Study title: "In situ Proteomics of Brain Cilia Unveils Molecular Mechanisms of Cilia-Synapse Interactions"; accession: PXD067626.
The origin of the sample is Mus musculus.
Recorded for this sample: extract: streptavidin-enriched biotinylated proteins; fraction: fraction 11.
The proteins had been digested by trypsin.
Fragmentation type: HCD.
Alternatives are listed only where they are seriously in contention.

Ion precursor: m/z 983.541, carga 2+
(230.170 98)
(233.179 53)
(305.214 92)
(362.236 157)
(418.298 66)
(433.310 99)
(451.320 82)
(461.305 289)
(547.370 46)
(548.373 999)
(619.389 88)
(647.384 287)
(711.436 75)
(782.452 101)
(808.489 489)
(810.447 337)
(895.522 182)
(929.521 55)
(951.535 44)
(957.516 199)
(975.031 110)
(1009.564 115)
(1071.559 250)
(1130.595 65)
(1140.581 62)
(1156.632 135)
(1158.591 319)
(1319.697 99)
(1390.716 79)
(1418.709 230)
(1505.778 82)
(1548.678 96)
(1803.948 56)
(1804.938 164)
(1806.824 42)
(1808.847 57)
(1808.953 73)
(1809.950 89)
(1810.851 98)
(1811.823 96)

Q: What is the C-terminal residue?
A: K, that is, lysine.

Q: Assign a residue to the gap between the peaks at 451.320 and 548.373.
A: With a residue mass of 97.053, proline (P) matches the gap of 97.053.

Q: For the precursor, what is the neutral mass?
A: Evaluating 2 × (m/z − 1.00728) gives 1965.067 Da.

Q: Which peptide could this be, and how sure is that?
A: [TMTpro]-GVWYFNSPYPK[TMTpro] [secure]

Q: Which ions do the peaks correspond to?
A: 548.373 = y2, 808.489 = y4, 810.447 = b4, 1158.591 = b7, 461.305 = b2, 647.384 = b3, 1071.559 = b6, 1418.709 = b9, 957.516 = b5, 895.522 = y5, 362.236 = b1, 1156.632 = y7, 1009.564 = y6, 975.031 = prec-NH3^2, 782.452 = a4, 1319.697 = y8, 433.310 = a2, 305.214 = tag ion, 619.389 = a3, 451.320 = y1, 1505.778 = y9, 1390.716 = a9, 711.436 = y3, 1130.595 = a7, 1140.581 = b7-H2O, 929.521 = a5

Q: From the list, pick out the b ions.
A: b1, b2, b3, b4, b5, b6, b7 and b9.

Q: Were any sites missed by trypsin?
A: Missed sites: 0.

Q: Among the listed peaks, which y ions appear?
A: y1, y2, y3, y4, y5, y6, y7, y8 and y9.

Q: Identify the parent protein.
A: Myelin-associated glycoprotein (Mag, P20917), residues 57 to 67.